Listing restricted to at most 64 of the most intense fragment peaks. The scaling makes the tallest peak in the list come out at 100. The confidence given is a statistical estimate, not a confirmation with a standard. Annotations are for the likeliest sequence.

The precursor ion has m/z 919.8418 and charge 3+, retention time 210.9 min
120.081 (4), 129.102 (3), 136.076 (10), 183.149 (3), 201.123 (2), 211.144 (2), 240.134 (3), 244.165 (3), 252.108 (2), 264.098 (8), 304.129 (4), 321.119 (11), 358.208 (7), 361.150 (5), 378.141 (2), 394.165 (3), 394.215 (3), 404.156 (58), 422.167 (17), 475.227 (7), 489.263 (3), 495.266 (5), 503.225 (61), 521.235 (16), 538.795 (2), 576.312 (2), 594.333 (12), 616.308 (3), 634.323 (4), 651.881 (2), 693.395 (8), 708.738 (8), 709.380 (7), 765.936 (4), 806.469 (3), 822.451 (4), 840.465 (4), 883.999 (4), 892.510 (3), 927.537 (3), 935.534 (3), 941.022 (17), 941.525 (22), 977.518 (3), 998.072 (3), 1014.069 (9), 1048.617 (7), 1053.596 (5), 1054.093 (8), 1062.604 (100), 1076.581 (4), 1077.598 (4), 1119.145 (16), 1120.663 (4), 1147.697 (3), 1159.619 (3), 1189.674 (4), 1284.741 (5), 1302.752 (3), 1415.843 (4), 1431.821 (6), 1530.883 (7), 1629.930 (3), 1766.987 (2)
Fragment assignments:
244.165 → y2+
358.208 → y3+
495.266 → y4+
594.333 → y5+
822.451 → y7+
935.534 → y8+
1048.617 → y9+
1147.697 → y10+
1284.741 → y11+
1431.821 → y12+
1530.883 → y13+
765.936 → y13++
1014.069 → y18++
1062.604 → y19++
1119.145 → y20++
264.098 → b2+
321.119 → b3+
422.167 → b4+
521.235 → b5+
634.323 → b6+
129.102 → y1-H2O+
892.510 → y16-H2O++
1053.596 → y19-H2O++
1054.093 → y19-NH3++
404.156 → b4-H2O+
503.225 → b5-H2O+
616.308 → b6-H2O+
183.149 → int. IP-CO
201.123 → int. TV
211.144 → int. IP
252.108 → int. HN
120.081 → Imm-F
136.076 → Imm-Y
ID: (+43.01)-GYGTVIPPQASLVFHVLLIDVHNPK (99%)
PTMs: carbamylation on the N-terminus; Calculated monoisotopic mass: 2756.5014 Da; Precursor mass error: +0.8 ppm; Explained intensity: 73%; Observed mass: 2756.504 Da; Residues whose order the peaks leave open: G1-Y2, P8-L12, I19-D20, P24-K25

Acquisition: The sample is from Homo sapiens. Conditions of this sample: run type: fraction series; strain: HEK293; material: cells; dose: 250 µg peptide; fraction: 04. Digest: trypsin. Spectra were acquired by HCD fragmentation.